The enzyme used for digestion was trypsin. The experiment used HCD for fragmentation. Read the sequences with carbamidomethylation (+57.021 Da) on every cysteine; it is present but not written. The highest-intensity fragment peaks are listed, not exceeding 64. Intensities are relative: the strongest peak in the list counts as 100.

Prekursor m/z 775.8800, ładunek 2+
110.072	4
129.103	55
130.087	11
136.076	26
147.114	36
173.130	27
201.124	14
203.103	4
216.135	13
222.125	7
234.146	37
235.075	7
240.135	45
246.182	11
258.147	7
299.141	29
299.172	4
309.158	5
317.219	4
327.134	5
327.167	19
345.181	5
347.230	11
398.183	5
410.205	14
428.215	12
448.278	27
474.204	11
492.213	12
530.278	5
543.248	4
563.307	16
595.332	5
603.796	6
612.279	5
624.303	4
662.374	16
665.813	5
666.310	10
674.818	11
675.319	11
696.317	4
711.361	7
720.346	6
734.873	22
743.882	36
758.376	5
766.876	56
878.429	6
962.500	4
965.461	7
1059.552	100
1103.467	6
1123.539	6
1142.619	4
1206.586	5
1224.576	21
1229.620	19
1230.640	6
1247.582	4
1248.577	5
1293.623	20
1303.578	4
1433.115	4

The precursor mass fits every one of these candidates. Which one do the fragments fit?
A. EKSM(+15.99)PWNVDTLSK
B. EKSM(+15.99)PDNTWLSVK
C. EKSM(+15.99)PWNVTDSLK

A, sequence EKSM(+15.99)PWNVDTLSK.

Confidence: 0.90
Explained peaks:
y9	1059.552
precursor-H2O^2+	766.876
y1-H2O	129.103
b2-H2O	240.135
y2	234.146
y1	147.114
precursor-CH4SO^2+	743.882
y4	448.278
int LS-CO	173.130
y11	1293.623
b3-H2O	327.167
y11-CH4SO	1229.620
y6	662.374
y5	563.307
int LS	201.124
y2-H2O	216.135
b4-CH4SO	428.215
b4	492.213
y1-NH3	130.087
b4-H2O	474.204
y3	347.230
b2	258.147
y12^2+	711.361
int SM(+15.99)	235.075
y10^2+	603.796
b3	345.181
int PWNVD	612.279
y10	1206.586
y9^2+	530.278
int PWN	398.183
y8	962.500
b9-H2O^2+	543.248